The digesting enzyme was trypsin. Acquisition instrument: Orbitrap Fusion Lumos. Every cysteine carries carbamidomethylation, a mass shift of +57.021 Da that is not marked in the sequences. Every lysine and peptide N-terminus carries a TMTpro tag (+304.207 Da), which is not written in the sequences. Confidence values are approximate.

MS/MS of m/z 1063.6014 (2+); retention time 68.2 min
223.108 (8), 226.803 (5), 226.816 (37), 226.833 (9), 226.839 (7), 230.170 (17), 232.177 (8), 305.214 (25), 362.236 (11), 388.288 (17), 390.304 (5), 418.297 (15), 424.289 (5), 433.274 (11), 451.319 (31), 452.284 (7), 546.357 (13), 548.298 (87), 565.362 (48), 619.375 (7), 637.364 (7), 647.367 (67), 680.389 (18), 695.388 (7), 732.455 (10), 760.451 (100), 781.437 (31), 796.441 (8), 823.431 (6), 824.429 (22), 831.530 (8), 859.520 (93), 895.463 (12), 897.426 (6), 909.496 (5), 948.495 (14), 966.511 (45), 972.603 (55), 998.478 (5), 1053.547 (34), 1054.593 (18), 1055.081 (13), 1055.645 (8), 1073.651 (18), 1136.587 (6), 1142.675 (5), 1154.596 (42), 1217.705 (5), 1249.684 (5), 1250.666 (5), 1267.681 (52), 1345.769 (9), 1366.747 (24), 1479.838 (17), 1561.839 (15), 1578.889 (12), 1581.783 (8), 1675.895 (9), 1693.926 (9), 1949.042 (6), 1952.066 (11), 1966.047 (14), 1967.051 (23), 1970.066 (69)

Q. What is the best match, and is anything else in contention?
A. GADVLVLTSGQTDNK
Certainty: high, 99%

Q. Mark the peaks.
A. 760.45 (b5+); 859.52 (b6+); 548.30 (b3+); 647.37 (b4+); 972.60 (b7+); 1267.68 (y9+); 565.36 (y2+); 966.51 (y6+); 1154.60 (y8+); 1053.55 (y7+); 781.44 (y4+); 451.32 (y1+); 305.21 (whole tag); 1366.75 (y10+); 1054.59 (prec-H2O++); 1073.65 (b8+); 680.39 (y3+); 1479.84 (y11+); 1561.84 (b13+); 1055.08 (prec-NH3++); 1578.89 (y12+); 362.24 (b1+); 433.27 (b2+); 732.46 (a5+); 1345.77 (b11+); 1693.93 (y13+); 1675.90 (b14+); 1055.65 (b8-H2O+); 831.53 (a6+); 619.38 (a4+); 1136.59 (y8-H2O+); 909.50 (y5+); 1142.68 (b9-H2O+); 1217.71 (b10+)

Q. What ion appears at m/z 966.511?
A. m/z 966.511 is due to y6+, that is, the last 6 residues (GQTDNK), charge 1+.